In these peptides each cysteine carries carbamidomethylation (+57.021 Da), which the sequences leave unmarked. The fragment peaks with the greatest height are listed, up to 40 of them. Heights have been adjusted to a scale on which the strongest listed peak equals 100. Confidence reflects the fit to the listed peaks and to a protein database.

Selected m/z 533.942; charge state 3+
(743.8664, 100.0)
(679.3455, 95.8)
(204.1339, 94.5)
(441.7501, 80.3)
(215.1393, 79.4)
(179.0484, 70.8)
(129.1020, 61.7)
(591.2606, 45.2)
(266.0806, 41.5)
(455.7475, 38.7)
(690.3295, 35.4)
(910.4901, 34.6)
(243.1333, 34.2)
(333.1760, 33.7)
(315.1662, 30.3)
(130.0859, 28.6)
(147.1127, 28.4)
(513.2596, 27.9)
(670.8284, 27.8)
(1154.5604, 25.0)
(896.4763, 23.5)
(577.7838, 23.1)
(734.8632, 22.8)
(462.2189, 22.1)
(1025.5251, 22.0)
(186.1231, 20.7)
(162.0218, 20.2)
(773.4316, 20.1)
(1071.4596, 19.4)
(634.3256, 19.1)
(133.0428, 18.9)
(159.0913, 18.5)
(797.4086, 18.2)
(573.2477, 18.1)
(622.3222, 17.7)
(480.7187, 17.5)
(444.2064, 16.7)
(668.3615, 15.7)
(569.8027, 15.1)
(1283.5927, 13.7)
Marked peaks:
129.10: y1-H2O
130.09: y1-NH3
147.11: y1
186.12: y2-H2O
204.13: y2
215.14: a2
243.13: b2
315.17: y3-H2O
333.18: y3
444.21: y4-H2O
455.75: b7²⁺
462.22: y4
569.80: b9²⁺
573.25: y5-H2O
591.26: y5
622.32: y10²⁺
634.33: b10²⁺
670.83: y11-NH3²⁺
679.35: y11²⁺
690.33: y6
734.86: y12-H2O²⁺
743.87: y12²⁺
773.43: b6
910.49: b7
Rank 1: LENLRFHVEEEGK (very high, 99%)
PTMs: none | Calculated mass: 1598.8053 Da | Share of listed intensity explained: 67% | Backbone bonds with an ion: 10 of 12 | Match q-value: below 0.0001 | Neutral mass: 1598.804 Da | Order taken from the database: L4-F6

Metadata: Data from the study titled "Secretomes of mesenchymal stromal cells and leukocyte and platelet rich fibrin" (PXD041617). Organism: Homo sapiens. Sample conditions: material: L-PRF conditioned medium; extract: conditioned medium, 3 kDa ultrafiltration. Protein digestion was performed with trypsin. Instrument: LTQ Orbitrap Elite, HCD.